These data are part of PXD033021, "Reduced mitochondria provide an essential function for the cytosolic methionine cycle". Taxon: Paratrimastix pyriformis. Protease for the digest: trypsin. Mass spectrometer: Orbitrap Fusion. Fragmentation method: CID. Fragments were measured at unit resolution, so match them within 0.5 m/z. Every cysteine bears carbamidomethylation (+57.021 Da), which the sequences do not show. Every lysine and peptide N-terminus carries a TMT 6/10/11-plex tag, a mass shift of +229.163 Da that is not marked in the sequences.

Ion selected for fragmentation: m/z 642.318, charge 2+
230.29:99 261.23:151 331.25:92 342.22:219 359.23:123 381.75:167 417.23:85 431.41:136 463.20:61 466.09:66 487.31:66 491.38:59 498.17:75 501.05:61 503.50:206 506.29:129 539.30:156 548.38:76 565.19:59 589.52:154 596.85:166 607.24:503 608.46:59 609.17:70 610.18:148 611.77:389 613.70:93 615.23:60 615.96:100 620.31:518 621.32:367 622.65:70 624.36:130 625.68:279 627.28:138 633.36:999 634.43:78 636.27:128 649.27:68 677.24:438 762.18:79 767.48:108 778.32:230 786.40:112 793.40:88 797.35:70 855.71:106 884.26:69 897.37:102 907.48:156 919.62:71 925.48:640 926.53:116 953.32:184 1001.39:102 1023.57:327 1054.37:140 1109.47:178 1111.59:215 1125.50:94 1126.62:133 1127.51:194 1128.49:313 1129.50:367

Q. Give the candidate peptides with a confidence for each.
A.
1. TCGETFPSR (prob. 0.99)

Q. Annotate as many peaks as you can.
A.
* 331.25 = b1
* 342.22 = y3-NH3
* 359.23 = y3
* 463.20 = a2
* 491.38 = b2
* 506.29 = y4
* 548.38 = b3
* 607.24 = y5
* 633.36 = prec-H2O++
* 649.27 = a4
* 677.24 = b4
* 778.32 = b5
* 793.40 = y7
* 897.37 = a6
* 925.48 = b6
* 926.53 = b6 iso1
* 953.32 = y8
* 1109.47 = b8

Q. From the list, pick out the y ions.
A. y3, y4, y5, y7 and y8.

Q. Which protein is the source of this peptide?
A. DnaJ subfamily C member 21 (PAPYR_7435, A0ABQ8UIN9), residues 807 to 815.